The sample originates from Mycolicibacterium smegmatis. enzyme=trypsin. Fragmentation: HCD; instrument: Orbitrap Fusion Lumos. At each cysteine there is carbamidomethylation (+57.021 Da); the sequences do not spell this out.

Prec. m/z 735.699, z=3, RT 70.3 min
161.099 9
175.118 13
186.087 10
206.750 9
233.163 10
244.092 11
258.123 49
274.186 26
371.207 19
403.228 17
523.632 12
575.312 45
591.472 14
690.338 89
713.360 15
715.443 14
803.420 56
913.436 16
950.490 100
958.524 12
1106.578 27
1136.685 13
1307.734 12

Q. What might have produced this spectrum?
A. AWLAEAAAEGEGVFLDTAEVR
ID confidence: 0.99
Other candidates: none close

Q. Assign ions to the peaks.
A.
ion	m/z
y1	175.118
y2	274.186
y3	403.228
y5	575.312
y6	690.338
y7	803.420
y8	950.490
y10	1106.578
b2	258.123
b3	371.207
b7	713.360
b9	913.436
int GEG	244.092

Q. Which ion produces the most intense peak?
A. The peak at m/z 950.490 belongs to y8, i.e. the last 8 residues (FLDTAEVR), charge 1+.

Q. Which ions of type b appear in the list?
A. b2, b3, b7 and b9.

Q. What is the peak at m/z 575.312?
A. m/z 575.312 is due to y5, that is, the last 5 residues (TAEVR), charge 1+.